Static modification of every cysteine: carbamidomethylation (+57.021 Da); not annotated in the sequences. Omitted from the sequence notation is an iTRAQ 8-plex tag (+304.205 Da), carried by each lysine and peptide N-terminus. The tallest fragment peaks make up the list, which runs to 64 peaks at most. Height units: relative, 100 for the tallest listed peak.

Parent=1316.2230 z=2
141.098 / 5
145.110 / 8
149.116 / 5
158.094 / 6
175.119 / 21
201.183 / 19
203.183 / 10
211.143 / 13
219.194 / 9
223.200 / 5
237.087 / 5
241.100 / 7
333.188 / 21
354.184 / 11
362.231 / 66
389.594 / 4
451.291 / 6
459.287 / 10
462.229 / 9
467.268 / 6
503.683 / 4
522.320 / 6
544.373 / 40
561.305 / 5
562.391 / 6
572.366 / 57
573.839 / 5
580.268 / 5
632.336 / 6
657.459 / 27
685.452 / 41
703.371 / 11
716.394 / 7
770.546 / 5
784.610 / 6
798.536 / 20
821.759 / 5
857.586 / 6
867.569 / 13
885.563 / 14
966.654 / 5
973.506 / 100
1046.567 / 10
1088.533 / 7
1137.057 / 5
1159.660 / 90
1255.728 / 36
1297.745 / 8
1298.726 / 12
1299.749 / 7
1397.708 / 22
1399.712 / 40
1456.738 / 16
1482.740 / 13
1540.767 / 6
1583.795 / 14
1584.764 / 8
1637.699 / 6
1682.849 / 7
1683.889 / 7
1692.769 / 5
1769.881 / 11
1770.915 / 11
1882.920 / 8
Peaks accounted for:
175.119	y1+
333.188	y3+
462.229	y4+
561.305	y5+
632.336	y6+
703.371	y7+
973.506	y10+
1088.533	y11+
1399.712	y14+
362.231	b1+
459.287	b2+
572.366	b3+
685.452	b4+
798.536	b5+
885.563	b6+
158.094	y1-NH3+
1482.740	y15-CH4SO+
1583.795	y16-CH4SO+
867.569	b6-H2O+
544.373	a3+
657.459	a4+
770.546	a5+
211.143	int. PL
Assignment: GPLILSVTM[+15.9949]PLTDGNVAAVESAR, 99%
PTMs: oxidation on M9 | Formula: C107[13C]7H195N30[15N]O37S | Theoretical neutral mass: 2630.4256 Da | Cleavages seen: 15 of 22 | Protein match: Uncharacterized protein (PTTT1_LOCUS49357, A0A8J9XCC0) | Location: 228-250 | Taxon: Phaeodactylum tricornutum | Observed mass: 2630.431 Da

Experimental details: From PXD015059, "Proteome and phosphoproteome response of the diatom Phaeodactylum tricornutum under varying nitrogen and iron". Sample organism: Phaeodactylum tricornutum. Sample conditions: material: cells. Proteins were subjected to digestion with trypsin. Analysis was carried out on LTQ Orbitrap Velos.